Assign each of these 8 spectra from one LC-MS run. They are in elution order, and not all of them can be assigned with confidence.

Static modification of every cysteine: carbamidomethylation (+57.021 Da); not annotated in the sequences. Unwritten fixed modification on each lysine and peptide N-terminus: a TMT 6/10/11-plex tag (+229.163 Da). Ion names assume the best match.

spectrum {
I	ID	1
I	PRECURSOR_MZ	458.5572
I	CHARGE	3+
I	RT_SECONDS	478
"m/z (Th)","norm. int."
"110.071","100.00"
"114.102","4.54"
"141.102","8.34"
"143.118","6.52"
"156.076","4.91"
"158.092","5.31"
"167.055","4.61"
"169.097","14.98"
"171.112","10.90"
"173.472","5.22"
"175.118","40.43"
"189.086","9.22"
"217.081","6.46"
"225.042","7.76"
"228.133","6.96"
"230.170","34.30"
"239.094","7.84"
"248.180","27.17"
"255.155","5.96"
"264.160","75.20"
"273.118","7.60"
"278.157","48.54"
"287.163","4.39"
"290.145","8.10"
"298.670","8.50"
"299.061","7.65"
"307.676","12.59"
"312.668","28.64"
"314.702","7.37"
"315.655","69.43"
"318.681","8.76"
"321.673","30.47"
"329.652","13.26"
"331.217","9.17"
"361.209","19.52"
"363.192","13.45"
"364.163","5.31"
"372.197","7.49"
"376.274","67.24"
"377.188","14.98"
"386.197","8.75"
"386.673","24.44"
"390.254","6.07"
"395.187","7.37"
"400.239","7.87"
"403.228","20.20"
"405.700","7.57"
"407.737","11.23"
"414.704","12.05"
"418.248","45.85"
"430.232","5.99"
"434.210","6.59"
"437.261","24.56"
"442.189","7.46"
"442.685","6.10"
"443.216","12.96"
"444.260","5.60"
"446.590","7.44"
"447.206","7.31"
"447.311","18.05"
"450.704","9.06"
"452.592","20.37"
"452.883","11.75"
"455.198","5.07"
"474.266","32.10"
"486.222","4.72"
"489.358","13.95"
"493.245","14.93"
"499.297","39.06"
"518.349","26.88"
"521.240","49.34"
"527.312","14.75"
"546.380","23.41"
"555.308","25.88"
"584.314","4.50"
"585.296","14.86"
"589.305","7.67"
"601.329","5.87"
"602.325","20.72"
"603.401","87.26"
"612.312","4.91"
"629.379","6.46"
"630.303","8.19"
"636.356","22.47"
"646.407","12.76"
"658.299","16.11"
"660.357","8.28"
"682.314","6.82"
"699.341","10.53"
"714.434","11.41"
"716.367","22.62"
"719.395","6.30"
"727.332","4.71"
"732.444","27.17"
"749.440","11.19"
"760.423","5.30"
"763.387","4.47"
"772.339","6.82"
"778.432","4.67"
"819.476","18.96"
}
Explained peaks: 175.118 [y1 +R], 290.145 [y2 +D], 403.228 [y3 +L], 474.266 [y4 +A], 602.325 [y5 +Q], 716.367 [y6 +N], 361.209 [b1 +M], 521.240 [b2 +C], 658.299 [b3 +H], 329.652 [b3^2], 772.339 [b4 +N], 386.673 [b4^2], 450.704 [b5^2 +Q], 486.222 [b6^2 +A], 158.092 [y1-NH3], 273.118 [y2-NH3], 584.314 [y5-H2O], 585.296 [y5-NH3], 699.341 [y6-NH3], 442.189 [b5-NH3^2], 493.245 [a2], 630.303 [a3], 452.883 [p-NH3^3], 110.071 [immonium H], 230.170 [tag ion]
Ranking:
1) MCHNQALDR 99%
Modified residues: only the fixed ones
Error: -3.3 ppm
Organism: Chaetomium thermophilum

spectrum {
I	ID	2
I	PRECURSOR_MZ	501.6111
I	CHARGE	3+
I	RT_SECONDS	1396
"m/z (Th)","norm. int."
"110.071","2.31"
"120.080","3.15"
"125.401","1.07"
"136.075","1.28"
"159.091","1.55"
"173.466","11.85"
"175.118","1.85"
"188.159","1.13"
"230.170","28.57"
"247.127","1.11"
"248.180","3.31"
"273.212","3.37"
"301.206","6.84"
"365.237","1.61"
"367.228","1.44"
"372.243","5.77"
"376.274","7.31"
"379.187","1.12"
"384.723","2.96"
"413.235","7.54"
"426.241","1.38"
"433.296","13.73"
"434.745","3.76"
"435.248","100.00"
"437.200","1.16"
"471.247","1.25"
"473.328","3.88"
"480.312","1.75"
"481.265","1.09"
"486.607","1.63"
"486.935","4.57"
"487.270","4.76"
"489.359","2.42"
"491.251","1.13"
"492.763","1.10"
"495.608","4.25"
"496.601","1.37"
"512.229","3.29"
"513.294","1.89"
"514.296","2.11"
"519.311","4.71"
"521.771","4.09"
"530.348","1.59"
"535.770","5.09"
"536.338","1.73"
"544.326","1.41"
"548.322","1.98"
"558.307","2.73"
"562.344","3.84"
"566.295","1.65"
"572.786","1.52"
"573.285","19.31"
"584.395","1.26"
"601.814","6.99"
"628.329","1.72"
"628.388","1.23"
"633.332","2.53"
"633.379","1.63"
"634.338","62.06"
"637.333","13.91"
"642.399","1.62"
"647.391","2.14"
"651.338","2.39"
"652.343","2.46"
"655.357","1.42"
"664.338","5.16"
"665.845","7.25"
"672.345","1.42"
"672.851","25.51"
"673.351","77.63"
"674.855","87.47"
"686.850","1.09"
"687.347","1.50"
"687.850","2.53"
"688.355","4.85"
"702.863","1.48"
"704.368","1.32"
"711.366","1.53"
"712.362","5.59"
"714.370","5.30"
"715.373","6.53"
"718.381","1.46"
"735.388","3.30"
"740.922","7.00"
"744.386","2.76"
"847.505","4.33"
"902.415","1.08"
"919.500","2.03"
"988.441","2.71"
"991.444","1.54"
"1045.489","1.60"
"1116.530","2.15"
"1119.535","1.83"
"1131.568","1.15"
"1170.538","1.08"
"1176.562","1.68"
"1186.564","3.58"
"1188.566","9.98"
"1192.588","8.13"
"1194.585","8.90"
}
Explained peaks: 376.274 [y1 +K], 433.296 [y2 +G], 655.357 [y4 +AE(+21.98)], 384.723 [y5^2 +L], 435.248 [y6^2 +T], 492.763 [y7^2 +D], 566.295 [y8^2 +F], 601.814 [y9^2 +A], 301.206 [b1 +A], 372.243 [b2 +A], 519.311 [b3 +F], 634.338 [b4 +D], 735.388 [b5 +T], 919.500 [b7 +LA], 426.241 [y6-H2O^2], 273.212 [a1], 495.608 [p-H2O^3], 437.200 [internal TLAE(+21.98)], 120.080 [immonium F], 230.170 [tag ion]
Ranking:
1) AAFDTLAEGK with a sodium ion in place of a proton (+21.982 Da); the site is not settled 90%
Organism: Chaetomium thermophilum

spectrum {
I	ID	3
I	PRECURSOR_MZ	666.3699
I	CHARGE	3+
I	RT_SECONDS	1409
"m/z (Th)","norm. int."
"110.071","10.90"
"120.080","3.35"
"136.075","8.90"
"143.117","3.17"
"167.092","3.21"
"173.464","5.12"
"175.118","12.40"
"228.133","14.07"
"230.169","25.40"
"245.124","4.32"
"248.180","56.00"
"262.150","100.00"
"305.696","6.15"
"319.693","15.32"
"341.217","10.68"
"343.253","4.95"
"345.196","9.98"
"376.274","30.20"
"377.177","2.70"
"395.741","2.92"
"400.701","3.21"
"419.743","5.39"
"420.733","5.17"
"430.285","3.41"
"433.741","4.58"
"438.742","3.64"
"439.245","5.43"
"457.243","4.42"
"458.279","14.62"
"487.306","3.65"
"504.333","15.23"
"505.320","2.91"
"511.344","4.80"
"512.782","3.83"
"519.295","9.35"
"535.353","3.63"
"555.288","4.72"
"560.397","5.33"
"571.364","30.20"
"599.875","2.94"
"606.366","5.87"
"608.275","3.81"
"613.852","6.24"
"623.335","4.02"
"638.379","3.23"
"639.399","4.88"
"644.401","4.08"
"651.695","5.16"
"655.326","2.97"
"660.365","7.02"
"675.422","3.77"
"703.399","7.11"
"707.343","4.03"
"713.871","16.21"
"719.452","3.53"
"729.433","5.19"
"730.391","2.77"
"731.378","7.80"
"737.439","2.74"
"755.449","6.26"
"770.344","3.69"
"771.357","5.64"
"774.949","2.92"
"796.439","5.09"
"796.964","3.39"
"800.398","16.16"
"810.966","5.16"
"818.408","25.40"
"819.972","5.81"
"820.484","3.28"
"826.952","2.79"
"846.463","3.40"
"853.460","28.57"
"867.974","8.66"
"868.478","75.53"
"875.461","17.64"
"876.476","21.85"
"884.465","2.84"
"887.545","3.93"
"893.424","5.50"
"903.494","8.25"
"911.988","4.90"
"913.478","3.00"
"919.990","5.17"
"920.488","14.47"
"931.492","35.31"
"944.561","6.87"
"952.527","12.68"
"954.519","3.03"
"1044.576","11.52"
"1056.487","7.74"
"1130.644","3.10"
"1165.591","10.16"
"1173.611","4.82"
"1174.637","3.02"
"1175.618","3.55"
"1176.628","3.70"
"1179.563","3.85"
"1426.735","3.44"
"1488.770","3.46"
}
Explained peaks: 376.274 [y1 +K], 504.333 [y2 +Q], 796.439 [y4 +EY], 853.460 [y5 +G], 952.527 [y6 +V], 519.295 [b3 +TTS], 731.378 [b5 +PD], 818.408 [b6 +S], 931.492 [b7 +L], 1044.576 [b8 +I], 487.306 [y2-NH3], 800.398 [b6-H2O], 913.478 [b7-H2O], 903.494 [a7], 660.365 [p-NH3^3], 136.075 [immonium Y], 230.169 [tag ion]
Ranking:
1) TTSPDSLIVGEYQK selected as M+1 99%
Modified residues: only the fixed ones
Organism: Chaetomium thermophilum

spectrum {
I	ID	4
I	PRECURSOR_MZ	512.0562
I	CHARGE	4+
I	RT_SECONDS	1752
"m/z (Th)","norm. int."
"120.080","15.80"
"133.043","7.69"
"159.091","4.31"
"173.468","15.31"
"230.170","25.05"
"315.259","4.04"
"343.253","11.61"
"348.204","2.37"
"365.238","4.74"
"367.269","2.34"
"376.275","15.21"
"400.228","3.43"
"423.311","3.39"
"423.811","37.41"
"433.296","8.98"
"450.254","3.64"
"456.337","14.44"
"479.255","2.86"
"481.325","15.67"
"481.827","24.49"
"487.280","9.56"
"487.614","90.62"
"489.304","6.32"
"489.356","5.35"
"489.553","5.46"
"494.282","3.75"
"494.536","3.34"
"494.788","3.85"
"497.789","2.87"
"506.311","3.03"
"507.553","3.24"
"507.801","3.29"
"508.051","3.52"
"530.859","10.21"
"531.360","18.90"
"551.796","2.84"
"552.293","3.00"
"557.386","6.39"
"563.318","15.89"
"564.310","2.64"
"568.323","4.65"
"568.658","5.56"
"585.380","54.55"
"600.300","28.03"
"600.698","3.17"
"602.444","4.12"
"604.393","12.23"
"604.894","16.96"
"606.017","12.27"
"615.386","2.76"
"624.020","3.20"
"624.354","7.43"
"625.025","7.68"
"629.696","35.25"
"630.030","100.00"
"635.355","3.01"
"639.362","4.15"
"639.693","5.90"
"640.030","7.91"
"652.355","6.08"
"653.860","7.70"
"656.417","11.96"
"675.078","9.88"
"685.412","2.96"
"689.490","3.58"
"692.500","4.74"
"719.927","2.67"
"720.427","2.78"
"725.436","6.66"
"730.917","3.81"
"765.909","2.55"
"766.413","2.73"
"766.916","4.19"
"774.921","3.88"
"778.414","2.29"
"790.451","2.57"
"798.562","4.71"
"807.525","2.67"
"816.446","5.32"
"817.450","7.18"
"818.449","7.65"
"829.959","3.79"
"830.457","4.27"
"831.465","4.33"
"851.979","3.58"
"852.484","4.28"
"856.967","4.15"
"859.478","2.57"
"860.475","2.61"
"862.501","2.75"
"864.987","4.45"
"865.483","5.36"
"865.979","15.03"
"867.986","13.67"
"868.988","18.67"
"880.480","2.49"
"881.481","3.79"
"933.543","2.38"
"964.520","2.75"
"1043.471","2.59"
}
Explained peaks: nothing assigned
Ranking: unassigned

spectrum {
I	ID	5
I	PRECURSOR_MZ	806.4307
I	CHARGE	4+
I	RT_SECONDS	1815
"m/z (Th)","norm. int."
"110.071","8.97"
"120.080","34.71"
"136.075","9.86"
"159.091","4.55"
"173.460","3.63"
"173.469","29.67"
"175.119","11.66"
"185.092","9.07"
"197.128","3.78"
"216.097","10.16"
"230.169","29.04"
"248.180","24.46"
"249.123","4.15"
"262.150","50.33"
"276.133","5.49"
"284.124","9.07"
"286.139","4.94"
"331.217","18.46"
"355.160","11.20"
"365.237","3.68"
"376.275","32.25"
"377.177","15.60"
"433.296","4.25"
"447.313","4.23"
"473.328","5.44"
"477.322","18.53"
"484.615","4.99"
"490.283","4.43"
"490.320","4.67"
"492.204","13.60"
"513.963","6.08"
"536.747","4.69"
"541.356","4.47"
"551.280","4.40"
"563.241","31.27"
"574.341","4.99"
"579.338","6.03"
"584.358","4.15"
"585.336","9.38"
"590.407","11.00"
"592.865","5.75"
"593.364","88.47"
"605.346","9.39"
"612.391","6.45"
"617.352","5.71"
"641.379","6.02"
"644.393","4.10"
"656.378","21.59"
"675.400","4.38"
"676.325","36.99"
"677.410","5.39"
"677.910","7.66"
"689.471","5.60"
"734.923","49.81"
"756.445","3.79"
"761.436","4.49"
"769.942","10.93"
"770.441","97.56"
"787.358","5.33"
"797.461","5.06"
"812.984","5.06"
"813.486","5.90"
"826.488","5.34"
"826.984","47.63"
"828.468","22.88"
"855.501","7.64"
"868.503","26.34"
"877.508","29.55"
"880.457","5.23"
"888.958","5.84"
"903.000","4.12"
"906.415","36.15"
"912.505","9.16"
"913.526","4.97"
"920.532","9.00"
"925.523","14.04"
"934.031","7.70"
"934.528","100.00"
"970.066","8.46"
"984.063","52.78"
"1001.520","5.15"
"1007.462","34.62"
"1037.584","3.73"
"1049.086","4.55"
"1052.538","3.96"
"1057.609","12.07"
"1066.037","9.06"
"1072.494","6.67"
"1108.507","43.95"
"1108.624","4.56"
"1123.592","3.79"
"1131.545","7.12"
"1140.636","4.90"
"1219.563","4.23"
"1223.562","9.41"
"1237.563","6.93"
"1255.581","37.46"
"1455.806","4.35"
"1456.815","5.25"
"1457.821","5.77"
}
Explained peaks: 175.119 [y1 +R], 262.150 [y2 +S], 377.177 [y3 +D], 492.204 [y4 +D], 563.241 [y5 +A], 676.325 [y6 +L], 906.415 [y8 +TE], 1007.462 [y9 +T], 1108.507 [y10 +T], 1255.581 [y11 +F], 331.217 [b1 +T], 541.356 [b3 +PL], 612.391 [b4 +A], 828.468 [b6 +TD], 593.364 [b7^2 +K], 677.410 [b9^2 +PA], 734.923 [b10^2 +D], 770.441 [b11^2 +A], 826.984 [b12^2 +I], 877.508 [b13^2 +T], 934.528 [b14^2 +N], 984.063 [b15^2 +V], 787.358 [y7-H2O], 1237.563 [y11-H2O], 584.358 [b7-H2O^2], 761.436 [b11-H2O^2], 868.503 [b13-H2O^2], 925.523 [b14-H2O^2], 1049.086 [b16-NH3^2], 216.097 [internal TN], 249.123 [internal FT], 284.124 [internal PAD], 355.160 [internal PADA], 574.341 [internal TDK], 641.379 [internal DKPA], 120.080 [immonium F], 230.169 [tag ion], 677.910 [b9^2 iso1]
Ranking:
1) TPLATDKPADAITNVFTTTELADDSR selected as M+1 99%
Modified residues: only the fixed ones
Organism: Chaetomium thermophilum

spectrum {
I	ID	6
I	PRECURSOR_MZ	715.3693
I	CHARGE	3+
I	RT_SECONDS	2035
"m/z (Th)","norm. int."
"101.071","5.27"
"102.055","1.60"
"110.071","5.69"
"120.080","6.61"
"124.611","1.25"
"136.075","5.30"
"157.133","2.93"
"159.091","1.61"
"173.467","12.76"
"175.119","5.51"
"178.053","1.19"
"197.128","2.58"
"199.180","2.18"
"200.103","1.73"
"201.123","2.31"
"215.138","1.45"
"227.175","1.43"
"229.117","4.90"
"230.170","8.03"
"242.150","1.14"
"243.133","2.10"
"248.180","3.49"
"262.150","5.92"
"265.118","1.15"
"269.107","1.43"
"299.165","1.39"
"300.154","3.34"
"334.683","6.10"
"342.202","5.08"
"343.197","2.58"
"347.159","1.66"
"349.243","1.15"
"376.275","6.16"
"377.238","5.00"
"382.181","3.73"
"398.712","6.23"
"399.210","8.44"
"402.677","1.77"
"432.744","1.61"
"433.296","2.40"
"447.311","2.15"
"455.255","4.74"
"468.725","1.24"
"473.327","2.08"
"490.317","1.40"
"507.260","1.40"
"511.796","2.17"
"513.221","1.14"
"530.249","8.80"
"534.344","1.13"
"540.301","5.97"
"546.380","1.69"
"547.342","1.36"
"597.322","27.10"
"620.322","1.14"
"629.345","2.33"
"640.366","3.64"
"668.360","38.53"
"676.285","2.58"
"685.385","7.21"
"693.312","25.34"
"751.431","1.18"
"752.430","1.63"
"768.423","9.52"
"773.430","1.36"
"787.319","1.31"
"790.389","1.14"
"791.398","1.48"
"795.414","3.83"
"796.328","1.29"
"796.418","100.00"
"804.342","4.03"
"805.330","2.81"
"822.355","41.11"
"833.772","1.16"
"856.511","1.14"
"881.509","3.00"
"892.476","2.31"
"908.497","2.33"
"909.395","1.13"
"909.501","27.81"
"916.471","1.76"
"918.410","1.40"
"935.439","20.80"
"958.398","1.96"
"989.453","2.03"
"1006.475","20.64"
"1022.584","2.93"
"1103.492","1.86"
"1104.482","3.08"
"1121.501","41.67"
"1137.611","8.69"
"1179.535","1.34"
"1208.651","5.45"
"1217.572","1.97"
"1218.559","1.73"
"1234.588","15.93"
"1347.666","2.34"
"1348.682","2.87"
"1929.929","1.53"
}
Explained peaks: 175.119 [y1 +R], 262.150 [y2 +S], 399.210 [y3 +H], 530.249 [y4 +M], 693.312 [y5 +Y], 347.159 [y5^2], 822.355 [y6 +E], 935.439 [y7 +I], 1006.475 [y8 +A], 1121.501 [y9 +D], 1234.588 [y10 +L], 1347.666 [y11 +I], 377.238 [b1 +F], 540.301 [b2 +Y], 597.322 [b3 +G], 668.360 [b4 +A], 796.418 [b5 +Q], 909.501 [b6 +I], 1022.584 [b7 +L], 1137.611 [b8 +D], 1208.651 [b9 +A], 382.181 [y3-NH3], 513.221 [y4-NH3], 676.285 [y5-NH3], 804.342 [y6-H2O], 805.330 [y6-NH3], 402.677 [y6-H2O^2], 918.410 [y7-NH3], 989.453 [y8-NH3], 1103.492 [y9-H2O], 1104.482 [y9-NH3], 892.476 [b6-NH3], 349.243 [a1], 640.366 [a4], 768.423 [a5], 881.509 [a6], 199.180 [internal IL-CO], 200.103 [internal AQ], 201.123 [internal LD-CO], 215.138 [internal IE-CO], 227.175 [internal IL], 229.117 [internal LD], 242.150 [internal QI], 243.133 [internal IE], 269.107 [internal MH], 300.154 [internal LDA], 342.202 [internal ILD], 101.071 [immonium Q], 102.055 [immonium E], 110.071 [immonium H], 120.080 [immonium F], 136.075 [immonium Y], 230.170 [tag ion]
Ranking:
1) FYGAQILDAIEYMHSR selected as M+1 99%
Modified residues: only the fixed ones
Organism: Chaetomium thermophilum

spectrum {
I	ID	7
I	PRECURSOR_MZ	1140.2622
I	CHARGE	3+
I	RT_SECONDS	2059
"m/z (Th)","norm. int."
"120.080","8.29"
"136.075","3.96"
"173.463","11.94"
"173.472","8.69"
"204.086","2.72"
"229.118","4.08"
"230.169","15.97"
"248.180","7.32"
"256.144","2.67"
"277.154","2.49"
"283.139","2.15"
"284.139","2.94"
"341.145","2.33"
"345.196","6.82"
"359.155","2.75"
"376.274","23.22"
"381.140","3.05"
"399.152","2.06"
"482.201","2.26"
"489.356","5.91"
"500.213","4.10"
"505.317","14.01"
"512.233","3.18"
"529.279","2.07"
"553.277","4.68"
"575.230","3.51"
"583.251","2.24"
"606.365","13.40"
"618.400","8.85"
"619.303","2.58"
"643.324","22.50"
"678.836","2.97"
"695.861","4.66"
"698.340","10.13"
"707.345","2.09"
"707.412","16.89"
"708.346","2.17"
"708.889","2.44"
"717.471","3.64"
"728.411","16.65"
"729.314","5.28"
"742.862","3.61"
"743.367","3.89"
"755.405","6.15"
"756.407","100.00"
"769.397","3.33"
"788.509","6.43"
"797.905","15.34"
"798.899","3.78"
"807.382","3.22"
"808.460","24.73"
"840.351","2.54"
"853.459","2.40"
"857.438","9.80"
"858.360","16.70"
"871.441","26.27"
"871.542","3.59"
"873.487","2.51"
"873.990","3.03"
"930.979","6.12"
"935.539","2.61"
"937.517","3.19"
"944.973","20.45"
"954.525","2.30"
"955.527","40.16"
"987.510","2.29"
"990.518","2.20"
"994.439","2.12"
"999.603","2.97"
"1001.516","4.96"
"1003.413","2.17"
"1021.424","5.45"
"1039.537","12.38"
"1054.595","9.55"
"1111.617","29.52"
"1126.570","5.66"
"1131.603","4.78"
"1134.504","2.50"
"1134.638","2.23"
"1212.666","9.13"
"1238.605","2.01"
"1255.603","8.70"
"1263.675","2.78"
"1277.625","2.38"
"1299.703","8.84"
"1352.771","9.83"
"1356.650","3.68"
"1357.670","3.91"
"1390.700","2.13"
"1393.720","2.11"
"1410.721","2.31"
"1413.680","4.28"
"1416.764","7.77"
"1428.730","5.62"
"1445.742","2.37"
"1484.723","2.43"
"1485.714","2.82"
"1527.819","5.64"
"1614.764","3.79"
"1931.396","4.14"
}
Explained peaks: 376.274 [y1 +K], 489.356 [y2 +L], 618.400 [y3 +E], 717.471 [y4 +V], 788.509 [y5 +A], 935.539 [y6 +M(+15.99)], 1134.638 [y8 +AQ], 1416.764 [y11 +PAN], 708.889 [y11^2], 990.518 [b7], 553.277 [b8^2 +D], 1277.625 [b10 +AT], 1390.700 [b11 +I], 695.861 [b11^2], 769.397 [b12^2 +F], 797.905 [b13^2 +G], 871.441 [b14^2 +F], 944.973 [b15^2 +F], 1001.516 [b16^2 +I], 871.542 [y6-CH4SO], 999.603 [y7-CH4SO], 1352.771 [y11-CH4SO], 283.139 [internal PAN], 120.080 [immonium F], 230.169 [tag ion]
Ranking:
1) SAFRPSDDATIFGFFIPANAQM(+15.99)AVELK selected as M+1 98%
Modified residues: oxidation on M22
Organism: Chaetomium thermophilum

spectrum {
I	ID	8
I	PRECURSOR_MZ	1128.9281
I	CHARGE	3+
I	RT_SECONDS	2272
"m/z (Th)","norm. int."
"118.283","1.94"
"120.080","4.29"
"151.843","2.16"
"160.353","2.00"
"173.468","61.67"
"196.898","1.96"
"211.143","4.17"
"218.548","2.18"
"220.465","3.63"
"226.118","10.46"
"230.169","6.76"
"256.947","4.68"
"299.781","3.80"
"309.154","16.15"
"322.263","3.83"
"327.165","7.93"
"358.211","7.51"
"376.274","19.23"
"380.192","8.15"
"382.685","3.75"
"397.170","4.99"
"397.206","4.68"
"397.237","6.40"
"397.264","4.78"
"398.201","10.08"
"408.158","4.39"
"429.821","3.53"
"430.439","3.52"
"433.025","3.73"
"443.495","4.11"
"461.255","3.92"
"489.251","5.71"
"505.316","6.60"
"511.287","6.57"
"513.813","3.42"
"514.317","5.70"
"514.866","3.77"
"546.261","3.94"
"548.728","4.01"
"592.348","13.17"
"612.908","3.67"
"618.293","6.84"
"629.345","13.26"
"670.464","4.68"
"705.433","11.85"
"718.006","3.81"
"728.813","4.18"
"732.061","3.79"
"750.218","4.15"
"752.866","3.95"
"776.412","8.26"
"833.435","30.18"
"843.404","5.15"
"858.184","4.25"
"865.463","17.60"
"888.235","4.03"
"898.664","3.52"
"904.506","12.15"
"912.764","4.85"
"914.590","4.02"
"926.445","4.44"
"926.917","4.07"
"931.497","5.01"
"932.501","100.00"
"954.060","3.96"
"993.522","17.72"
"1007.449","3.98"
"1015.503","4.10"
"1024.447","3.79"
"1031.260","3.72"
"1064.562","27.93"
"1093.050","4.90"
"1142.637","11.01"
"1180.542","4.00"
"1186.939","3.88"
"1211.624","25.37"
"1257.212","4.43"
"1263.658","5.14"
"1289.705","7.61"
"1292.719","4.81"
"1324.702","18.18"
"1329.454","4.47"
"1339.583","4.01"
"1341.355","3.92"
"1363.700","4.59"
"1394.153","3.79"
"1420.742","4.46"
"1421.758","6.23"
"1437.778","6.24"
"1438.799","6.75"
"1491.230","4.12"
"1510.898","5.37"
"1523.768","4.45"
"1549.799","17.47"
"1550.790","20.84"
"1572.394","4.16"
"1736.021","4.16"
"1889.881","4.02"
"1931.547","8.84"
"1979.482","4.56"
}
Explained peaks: 376.274 [y1 +K], 505.316 [y2 +E], 592.348 [y3 +S], 705.433 [y4 +L], 865.463 [y5 +C], 993.522 [y6 +Q], 1064.562 [y7 +A], 1211.624 [y8 +F], 1324.702 [y9 +L], 514.317 [b3 +NAV], 629.345 [b4 +D], 776.412 [b5 +F], 833.435 [b6 +G], 932.501 [b7 +V], 1142.637 [b9 +PL], 1289.705 [b10 +F], 1420.742 [b11 +M], 1549.799 [b12 +E], 397.237 [b2-H2O], 904.506 [a7], 211.143 [internal PL], 226.118 [internal PQ], 309.154 [internal PQT-H2O], 327.165 [internal PQT], 358.211 [internal PLF], 398.201 [internal PQTA], 408.158 [internal FME], 489.251 [internal PLFM], 511.287 [internal PQTAI], 618.293 [internal PLFME], 120.080 [immonium F], 230.169 [tag ion], 1550.790 [b12 iso1]
Ranking:
1) NAVDFGVPLFMEPQTAILFAQCLSEK selected as M+1 98%
Modified residues: only the fixed ones
Organism: Chaetomium thermophilum

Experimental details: Species of origin: Thermochaetoides thermophila. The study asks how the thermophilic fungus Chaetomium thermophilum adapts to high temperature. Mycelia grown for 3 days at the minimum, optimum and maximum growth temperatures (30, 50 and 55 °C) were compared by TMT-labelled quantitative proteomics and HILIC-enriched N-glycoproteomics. Sample conditions: strain: CGMCC 3.17990; material: mycelium; medium: CCM medium; time: 3 days growth; temperature: 30, 50 and 55 °C mixed in one TMT set; fraction: 17. Proteins were subjected to digestion with trypsin. Acquisition: HCD on Q Exactive Plus.